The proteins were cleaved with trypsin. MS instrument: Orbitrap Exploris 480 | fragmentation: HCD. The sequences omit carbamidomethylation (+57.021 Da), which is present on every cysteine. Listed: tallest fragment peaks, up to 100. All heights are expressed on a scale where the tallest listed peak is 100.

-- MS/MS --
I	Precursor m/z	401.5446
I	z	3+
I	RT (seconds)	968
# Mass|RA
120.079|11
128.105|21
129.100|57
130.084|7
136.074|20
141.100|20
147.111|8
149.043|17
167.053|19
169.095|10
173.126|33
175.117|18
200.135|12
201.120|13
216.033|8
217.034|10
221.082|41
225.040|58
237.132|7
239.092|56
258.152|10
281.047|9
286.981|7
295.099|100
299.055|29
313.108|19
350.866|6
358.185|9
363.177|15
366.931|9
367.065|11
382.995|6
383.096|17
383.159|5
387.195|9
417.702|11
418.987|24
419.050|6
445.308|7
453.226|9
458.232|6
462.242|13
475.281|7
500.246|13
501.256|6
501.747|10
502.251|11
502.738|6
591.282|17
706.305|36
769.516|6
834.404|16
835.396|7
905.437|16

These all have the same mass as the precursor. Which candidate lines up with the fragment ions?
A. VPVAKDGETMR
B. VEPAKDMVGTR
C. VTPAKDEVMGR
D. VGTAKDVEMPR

C, peptide VTPAKDEVMGR. Count the b and y ions that match: 1 for A, 1 for B, 10 for C and 1 for D.

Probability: 0.99
Explained peaks: 173.126 -> a(2), 175.117 -> y(1), 201.120 -> b(2), 363.177 -> y(3), 417.702 -> y(7)^2, 453.226 -> y(8)^2, 462.242 -> y(4), 501.747 -> y(9)^2, 502.251 -> y(9)^2 isotope, 591.282 -> y(5), 706.305 -> y(6), 834.404 -> y(7), 905.437 -> y(8)